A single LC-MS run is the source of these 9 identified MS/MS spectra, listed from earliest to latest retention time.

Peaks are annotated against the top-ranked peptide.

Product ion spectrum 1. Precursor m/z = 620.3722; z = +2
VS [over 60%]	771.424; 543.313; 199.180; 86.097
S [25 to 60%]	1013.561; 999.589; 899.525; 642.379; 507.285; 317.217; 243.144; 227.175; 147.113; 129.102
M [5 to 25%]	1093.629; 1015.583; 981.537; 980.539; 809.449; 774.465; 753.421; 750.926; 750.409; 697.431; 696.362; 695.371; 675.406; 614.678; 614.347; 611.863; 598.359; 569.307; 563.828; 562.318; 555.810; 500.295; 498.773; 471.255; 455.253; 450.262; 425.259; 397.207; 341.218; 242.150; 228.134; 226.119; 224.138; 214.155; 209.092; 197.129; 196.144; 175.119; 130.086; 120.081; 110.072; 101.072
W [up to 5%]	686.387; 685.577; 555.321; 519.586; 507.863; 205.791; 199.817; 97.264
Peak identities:
  147.11 y1 +K
  317.22 y3 +GL
  543.31 y5 +PE
  642.38 y6 +V
  771.42 y7 +E
  899.53 y8 +K
  450.26 y8++
  1013.56 y9 +N
  507.29 y9++
  563.83 y10++ +I
  227.18 b2 +II
  341.22 b3 +N
  598.36 b5 +KE
  697.43 b6 +V
  980.54 b9 +PEG
  1093.63 b10 +L
  129.10 y1-H2O
  130.09 y1-NH3
  753.42 y7-H2O
  498.77 y9-NH3++
  199.18 a2
  197.13 int. VP
  228.13 int. IN
  243.14 int. NK
  397.21 int. PEGL
  471.26 int. NKEV
  86.10 imm. L/I
  981.54 b9 isotope
Ranking:
1. IINKEVPEGLK	0.99
Error: +5.2 ppm

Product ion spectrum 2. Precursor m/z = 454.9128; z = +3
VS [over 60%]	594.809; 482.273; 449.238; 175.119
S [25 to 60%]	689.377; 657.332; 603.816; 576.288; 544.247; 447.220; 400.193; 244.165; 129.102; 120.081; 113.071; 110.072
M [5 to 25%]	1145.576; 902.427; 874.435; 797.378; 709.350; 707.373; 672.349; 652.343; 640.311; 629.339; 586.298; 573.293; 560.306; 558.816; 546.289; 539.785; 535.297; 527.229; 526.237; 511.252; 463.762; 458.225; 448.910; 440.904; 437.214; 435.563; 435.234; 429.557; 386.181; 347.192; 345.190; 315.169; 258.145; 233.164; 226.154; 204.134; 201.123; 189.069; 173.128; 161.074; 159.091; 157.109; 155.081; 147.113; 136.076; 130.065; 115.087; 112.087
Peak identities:
  175.12 y1 +R
  437.21 y3 +FD
  482.27 y8++
  539.79 y9++ +D
  603.82 y10++ +Q
  400.19 b3 +RQD
  544.25 b5 +GS
  657.33 b6 +L
  463.76 b8++ +IR
  594.81 b10++ +FD
  157.11 y1-H2O
  576.29 y4-NH3
  689.38 y5-NH3
  345.19 y5-NH3++
  526.24 b5-H2O
  640.31 b6-NH3
  586.30 b10-NH3++
  629.34 a6
  448.91 prec-H2O+++
  449.24 prec-NH3+++
  173.13 int. SL-CO
  201.12 int. SL
  258.15 int. GSL
  112.09 imm. R-NH3
  120.08 imm. F
Ranking:
1. RQDGSLIRFDR	0.99
Error: +0.1 ppm

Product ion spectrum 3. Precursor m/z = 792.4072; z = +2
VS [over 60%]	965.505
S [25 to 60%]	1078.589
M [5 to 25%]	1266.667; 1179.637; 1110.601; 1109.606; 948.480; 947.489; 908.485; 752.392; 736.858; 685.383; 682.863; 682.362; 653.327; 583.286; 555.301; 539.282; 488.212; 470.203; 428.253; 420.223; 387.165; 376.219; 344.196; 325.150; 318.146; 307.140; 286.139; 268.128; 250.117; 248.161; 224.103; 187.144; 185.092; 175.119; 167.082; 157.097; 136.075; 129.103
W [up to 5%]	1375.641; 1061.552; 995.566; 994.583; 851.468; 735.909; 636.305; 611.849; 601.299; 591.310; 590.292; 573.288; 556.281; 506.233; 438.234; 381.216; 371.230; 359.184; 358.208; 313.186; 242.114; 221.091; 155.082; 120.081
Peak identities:
  248.16 y2 +TK
  376.22 y3 +Q
  539.28 y4 +Y
  653.33 y5 +N
  752.39 y6 +V
  851.47 y7 +V
  908.49 y8 +G
  965.51 y9 +G
  1078.59 y10 +I
  1179.64 y11 +T
  1266.67 y12 +S
  682.36 y13++ +P
  221.09 b2 +YG
  318.15 b3 +P
  129.10 y1-H2O
  358.21 y3-H2O
  636.31 y5-NH3
  947.49 y9-H2O
  948.48 y9-NH3
  1061.55 y10-NH3
  387.17 b4-H2O
  488.21 b5-H2O
  601.30 b6-H2O
  155.08 int. GP
  157.10 int. GV
  167.08 int. PS-H2O
  185.09 int. PS
  224.10 int. GPS-H2O
  242.11 int. GPS
  268.13 int. PST-H2O
  286.14 int. PST
  313.19 int. VVN
  136.08 imm. Y
  682.86 y13++ isotope
Ranking:
1. YGPSTIGGVVNYQTK	0.99
Error: +0.5 ppm

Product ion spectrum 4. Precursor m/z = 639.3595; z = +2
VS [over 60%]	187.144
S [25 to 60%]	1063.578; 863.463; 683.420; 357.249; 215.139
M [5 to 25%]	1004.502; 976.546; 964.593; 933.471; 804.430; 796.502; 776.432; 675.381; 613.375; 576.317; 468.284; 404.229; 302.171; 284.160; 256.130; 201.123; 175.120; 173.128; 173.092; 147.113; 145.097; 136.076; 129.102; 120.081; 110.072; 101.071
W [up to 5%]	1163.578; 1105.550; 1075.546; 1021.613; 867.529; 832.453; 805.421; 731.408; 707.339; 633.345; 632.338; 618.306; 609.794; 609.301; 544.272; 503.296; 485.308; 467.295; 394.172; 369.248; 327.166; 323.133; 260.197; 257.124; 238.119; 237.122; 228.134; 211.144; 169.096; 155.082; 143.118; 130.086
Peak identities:
  147.11 y1 +K
  260.20 y2 +L
  357.25 y3 +P
  485.31 y4 +Q
  776.43 y6 +YQ
  863.46 y7 +S
  976.55 y8 +L
  1063.58 y9 +S
  215.14 b2 +TL
  302.17 b3 +S
  129.10 y1-H2O
  130.09 y1-NH3
  467.30 y4-H2O
  468.28 y4-NH3
  284.16 b3-H2O
  187.14 a2
  173.13 int. LS-CO
  201.12 int. LS
  211.14 int. PL
  257.12 int. QQ
  101.07 imm. Q
  136.08 imm. Y
Ranking:
1. TLSLSYQQPLK	0.99
Error: +1.4 ppm

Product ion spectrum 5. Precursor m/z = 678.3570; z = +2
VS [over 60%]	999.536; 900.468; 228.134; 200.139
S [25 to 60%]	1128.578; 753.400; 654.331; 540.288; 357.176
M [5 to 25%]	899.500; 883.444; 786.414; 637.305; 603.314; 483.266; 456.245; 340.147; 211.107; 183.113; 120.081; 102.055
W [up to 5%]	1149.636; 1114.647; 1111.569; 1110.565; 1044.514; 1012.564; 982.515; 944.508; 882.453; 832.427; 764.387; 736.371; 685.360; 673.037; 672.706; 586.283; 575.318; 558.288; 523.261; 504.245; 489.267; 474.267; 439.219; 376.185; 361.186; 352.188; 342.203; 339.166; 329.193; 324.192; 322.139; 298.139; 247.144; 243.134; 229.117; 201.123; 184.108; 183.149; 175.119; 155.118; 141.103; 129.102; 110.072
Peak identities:
  175.12 y1 +R
  329.19 y3 +PG
  483.27 y5 +PG
  540.29 y6 +G
  654.33 y7 +N
  753.40 y8 +V
  900.47 y9 +F
  999.54 y10 +V
  1128.58 y11 +E
  228.13 b2 +NL
  357.18 b3 +E
  456.25 b4 +V
  603.31 b5 +F
  523.26 y6-NH3
  637.31 y7-NH3
  736.37 y8-NH3
  883.44 y9-NH3
  982.52 y10-NH3
  1110.57 y11-H2O
  211.11 b2-NH3
  339.17 b3-H2O
  340.15 b3-NH3
  439.22 b4-NH3
  586.28 b5-NH3
  685.36 b6-NH3
  200.14 a2
  575.32 a5
  201.12 int. EV-CO
  229.12 int. EV
  243.13 int. LE
  247.14 int. VF
  324.19 int. LEV-H2O
  342.20 int. LEV
  361.19 int. FVN
  376.19 int. EVF
  489.27 int. LEVF
  102.06 imm. E
  120.08 imm. F
  1111.57 y11-H2O isotope
Ranking:
1. NLEVFVNGPGPGR	0.99
Error: +0.1 ppm

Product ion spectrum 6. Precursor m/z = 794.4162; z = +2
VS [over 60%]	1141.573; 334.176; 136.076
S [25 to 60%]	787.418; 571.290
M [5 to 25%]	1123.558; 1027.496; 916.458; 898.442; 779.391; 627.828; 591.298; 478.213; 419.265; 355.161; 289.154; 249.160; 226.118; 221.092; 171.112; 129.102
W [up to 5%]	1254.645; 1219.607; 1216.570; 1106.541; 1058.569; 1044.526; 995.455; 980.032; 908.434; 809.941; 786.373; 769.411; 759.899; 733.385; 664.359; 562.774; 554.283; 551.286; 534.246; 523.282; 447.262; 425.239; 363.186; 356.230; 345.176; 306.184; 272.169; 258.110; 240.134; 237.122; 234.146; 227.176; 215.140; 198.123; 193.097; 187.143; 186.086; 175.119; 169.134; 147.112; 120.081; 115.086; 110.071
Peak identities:
  147.11 y1 +K
  234.15 y2 +S
  363.19 y3 +E
  478.21 y4 +D
  591.30 y5 +L
  787.42 y7 +PV
  916.46 y8 +E
  1044.53 y9 +Q
  1141.57 y10 +P
  571.29 y10++
  1254.65 y11 +L
  627.83 y11++
  171.11 b2 +IG
  334.18 b3 +Y
  447.26 b4 +L
  129.10 y1-H2O
  345.18 y3-H2O
  769.41 y7-H2O
  898.44 y8-H2O
  1027.50 y9-NH3
  1123.56 y10-H2O
  562.77 y10-NH3++
  306.18 a3
  419.27 a4
  193.10 int. GY-CO
  198.12 int. PQ-CO
  221.09 int. GY
  226.12 int. PQ
  258.11 int. QE
  355.16 int. PQE
  425.24 int. PVLD
  551.29 int. PQEPV
  554.28 int. PVLDE
  136.08 imm. Y
Ranking:
1. IGYLPQEPVLDESK	0.99
Error: -0.8 ppm

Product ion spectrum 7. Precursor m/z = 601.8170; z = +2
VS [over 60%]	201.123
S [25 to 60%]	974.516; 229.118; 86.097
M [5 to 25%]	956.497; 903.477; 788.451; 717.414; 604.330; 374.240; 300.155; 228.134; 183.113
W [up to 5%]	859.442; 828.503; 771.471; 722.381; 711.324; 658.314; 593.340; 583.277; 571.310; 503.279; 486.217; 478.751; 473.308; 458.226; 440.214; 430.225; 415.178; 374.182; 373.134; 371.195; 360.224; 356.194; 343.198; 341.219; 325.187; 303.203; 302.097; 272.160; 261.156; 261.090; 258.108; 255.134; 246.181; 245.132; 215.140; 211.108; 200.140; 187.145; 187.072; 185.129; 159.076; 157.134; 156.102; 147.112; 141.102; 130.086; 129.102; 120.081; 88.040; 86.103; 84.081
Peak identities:
  147.11 y1 +K
  246.18 y2 +V
  303.20 y3 +G
  374.24 y4 +A
  503.28 y5 +E
  604.33 y6 +T
  717.41 y7 +I
  788.45 y8 +A
  903.48 y9 +D
  974.52 y10 +A
  229.12 b2 +DI
  300.16 b3 +A
  415.18 b4 +D
  486.22 b5 +A
  129.10 y1-H2O
  130.09 y1-NH3
  956.50 y10-H2O
  478.75 y10-H2O++
  211.11 b2-H2O
  88.04 a1
  201.12 a2
  272.16 a3
  458.23 a5
  157.13 int. IA-CO
  159.08 int. AD-CO
  185.13 int. IA
  187.07 int. AD
  187.15 int. IT-CO
  215.14 int. IT
  228.13 int. AGV
  258.11 int. ADA
  371.20 int. IADA
  84.08 imm. K-NH3
  86.10 imm. L/I
Ranking:
1. DIADAITEAGVK	0.99
Error: +0.3 ppm

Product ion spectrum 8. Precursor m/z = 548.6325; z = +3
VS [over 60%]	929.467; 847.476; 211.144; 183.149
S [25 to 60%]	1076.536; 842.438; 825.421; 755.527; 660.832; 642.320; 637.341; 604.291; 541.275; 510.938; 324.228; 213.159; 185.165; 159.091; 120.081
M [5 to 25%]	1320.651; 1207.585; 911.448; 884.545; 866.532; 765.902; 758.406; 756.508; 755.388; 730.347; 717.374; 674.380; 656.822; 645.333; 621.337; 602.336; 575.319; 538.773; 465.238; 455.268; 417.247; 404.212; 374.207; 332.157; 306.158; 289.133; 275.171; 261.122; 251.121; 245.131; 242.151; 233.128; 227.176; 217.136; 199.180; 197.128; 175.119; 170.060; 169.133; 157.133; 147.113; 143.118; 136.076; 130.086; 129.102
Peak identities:
  147.11 y1 +K
  275.17 y3 +GA
  404.21 y4 +E
  541.28 y5 +H
  642.32 y6 +T
  842.44 y8 +SL
  929.47 y9 +S
  465.24 y9++
  1076.54 y10 +F
  538.77 y10++
  1207.59 y11 +M
  604.29 y11++
  1320.65 y12 +L
  660.83 y12++
  717.37 y13++ +I
  765.90 y14++ +P
  510.94 y14+++
  211.14 b2 +IP
  324.23 b3 +I
  129.10 y1-H2O
  130.09 y1-NH3
  183.15 a2
  199.18 int. IL-CO
  217.14 int. LM-CO
  227.18 int. IL
  245.13 int. LM
  455.27 int. PILM
  602.34 int. PILMF
  120.08 imm. F
Ranking:
1. IPILMFSSLTHEGAK	0.99
Error: +0.2 ppm

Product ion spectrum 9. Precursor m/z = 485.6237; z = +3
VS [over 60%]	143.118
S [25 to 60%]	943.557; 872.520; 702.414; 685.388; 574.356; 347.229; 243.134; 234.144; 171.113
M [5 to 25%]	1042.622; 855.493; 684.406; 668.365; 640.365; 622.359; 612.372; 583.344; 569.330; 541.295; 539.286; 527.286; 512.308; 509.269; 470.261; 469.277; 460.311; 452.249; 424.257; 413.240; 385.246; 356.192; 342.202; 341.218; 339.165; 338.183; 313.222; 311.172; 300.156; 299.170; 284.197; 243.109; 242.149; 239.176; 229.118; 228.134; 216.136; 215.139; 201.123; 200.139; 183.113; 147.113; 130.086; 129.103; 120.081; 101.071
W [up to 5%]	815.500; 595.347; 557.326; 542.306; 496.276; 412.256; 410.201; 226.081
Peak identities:
  147.11 y1 +K
  234.14 y2 +S
  347.23 y3 +L
  460.31 y4 +I
  574.36 y5 +N
  702.41 y6 +Q
  815.50 y7 +I
  872.52 y8 +G
  943.56 y9 +A
  1042.62 y10 +V
  171.11 b2 +AV
  284.20 b3 +L
  413.24 b4 +E
  512.31 b5 +V
  583.34 b6 +A
  640.37 b7 +G
  129.10 y1-H2O
  130.09 y1-NH3
  216.14 y2-H2O
  557.33 y5-NH3
  684.41 y6-H2O
  685.39 y6-NH3
  855.49 y8-NH3
  622.36 b7-H2O
  143.12 a2
  385.25 a4
  612.37 a7
  183.11 int. LS-H2O
  200.14 int. NI-CO
  201.12 int. LS
  215.14 int. LE-CO
  228.13 int. NI
  229.12 int. EV
  242.15 int. IQ
  243.11 int. QN
  243.13 int. LE
  299.17 int. GIQ
  300.16 int. EVA
  341.22 int. NIL
  342.20 int. VLE
  356.19 int. IQN
  469.28 int. IQNI
  101.07 imm. Q
Ranking:
1. AVLEVAGIQNILSK	0.99
Error: -0.8 ppm

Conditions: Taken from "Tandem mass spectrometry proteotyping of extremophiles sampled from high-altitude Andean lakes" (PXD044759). Sample details: organism: unclassified Chromatiaceae bacterium; strain: isolate SS13; material: cells. The enzyme used for digestion was trypsin. Measurements were performed with Q Exactive HF as the instrument.